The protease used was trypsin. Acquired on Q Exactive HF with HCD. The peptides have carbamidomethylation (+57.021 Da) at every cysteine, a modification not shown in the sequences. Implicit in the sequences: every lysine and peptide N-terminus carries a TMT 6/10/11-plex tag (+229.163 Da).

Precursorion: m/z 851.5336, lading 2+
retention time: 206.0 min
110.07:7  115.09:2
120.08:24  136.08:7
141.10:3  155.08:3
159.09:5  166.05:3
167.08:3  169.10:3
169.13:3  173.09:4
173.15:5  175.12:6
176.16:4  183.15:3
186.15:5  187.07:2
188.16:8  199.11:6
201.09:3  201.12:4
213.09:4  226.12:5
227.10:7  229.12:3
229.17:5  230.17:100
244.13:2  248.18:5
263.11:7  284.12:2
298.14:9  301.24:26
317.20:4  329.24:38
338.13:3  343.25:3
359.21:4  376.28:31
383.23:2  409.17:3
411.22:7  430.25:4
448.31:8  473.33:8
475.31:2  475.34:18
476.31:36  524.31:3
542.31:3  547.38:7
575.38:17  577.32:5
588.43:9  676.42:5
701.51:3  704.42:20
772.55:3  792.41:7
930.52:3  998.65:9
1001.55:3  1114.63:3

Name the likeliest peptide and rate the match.
#1 VFVEPEALIVK - secure

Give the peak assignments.
immonium F	120.08
int EA-CO	173.09
int EP-CO	199.11
int EA	201.09
int VE-CO	201.12
int EP	227.10
int VE	229.12
tag ion	230.17
int PEA	298.14
a1	301.24
b1	329.24
y1	376.28
int PEAL	411.22
a2	448.31
y2	475.34
b2	476.31
int PEALI	524.31
a3	547.38
b3	575.38
y3	588.43
a4	676.42
y4	701.51
b4	704.42
y5	772.55
b6	930.52
y7	998.65
b7	1001.55
b8	1114.63

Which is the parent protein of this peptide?
tryptophan--tRNA ligase (EHUX00137_LOCUS33807, A0A7S3T9P2), residues 270 to 280 (not unique: other genes encoding it, 2).